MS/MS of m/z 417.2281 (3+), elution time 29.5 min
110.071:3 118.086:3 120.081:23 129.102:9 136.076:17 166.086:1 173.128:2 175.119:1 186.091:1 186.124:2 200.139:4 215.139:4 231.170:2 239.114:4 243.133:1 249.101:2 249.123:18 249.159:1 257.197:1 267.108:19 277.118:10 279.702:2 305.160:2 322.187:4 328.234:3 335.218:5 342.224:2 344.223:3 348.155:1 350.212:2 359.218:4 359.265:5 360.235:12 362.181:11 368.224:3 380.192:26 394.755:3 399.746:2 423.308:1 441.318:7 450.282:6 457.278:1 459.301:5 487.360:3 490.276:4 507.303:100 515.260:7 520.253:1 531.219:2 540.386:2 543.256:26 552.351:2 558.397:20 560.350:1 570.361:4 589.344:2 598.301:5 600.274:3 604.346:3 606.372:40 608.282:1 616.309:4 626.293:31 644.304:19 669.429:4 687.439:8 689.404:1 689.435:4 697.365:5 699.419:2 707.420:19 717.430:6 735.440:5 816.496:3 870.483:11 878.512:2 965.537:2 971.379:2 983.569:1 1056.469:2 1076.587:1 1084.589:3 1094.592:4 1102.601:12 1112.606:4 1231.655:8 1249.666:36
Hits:
1) HEIYTVGKRF, 99%
Chemical formula: C58H88N16O15
Precursor mass error: +0.8 ppm
Bond coverage: 9 of 9
Protein: Large ribosomal subunit protein uL30 (RPL7, P18124)
Protein's organism: Homo sapiens
Neutral mass: 1248.662 Da
Order not shown by the fragments: none
Assignments: 166.09 y_1 | 322.19 y_2 | 450.28 y_3 | 507.30 y_4 | 606.37 y_5 | 707.42 y_6 | 870.48 y_7 | 983.57 y_8 | 1112.61 y_9 | 267.11 b_2 | 380.19 b_3 | 543.26 b_4 | 644.30 b_5 | 1084.59 b_9 | 305.16 y_2-NH3 | 490.28 y_4-NH3 | 589.34 y_5-NH3 | 689.40 y_6-H2O | 1094.59 y_9-H2O | 249.10 b_2-H2O | 362.18 b_3-H2O | 626.29 b_5-H2O | 239.11 a_2 | 515.26 a_4 | 616.31 a_5 | 1249.67 parent | 186.12 internal-GK | 215.14 internal-EI-CO | 243.13 internal-EI | 342.22 internal-GKR | 110.07 imm(H) | 120.08 imm(F) | 136.08 imm(Y)

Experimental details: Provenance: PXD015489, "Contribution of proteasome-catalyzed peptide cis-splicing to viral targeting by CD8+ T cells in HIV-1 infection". Sample organism: Homo sapiens. Sample details: strain: C8166; material: T cell line cells; treatment: uninfected; extract: HLA class I-bound peptides (W6/32 immunoprecipitation). Undigested sample; no protease applied. Which instrument? Orbitrap Fusion Lumos.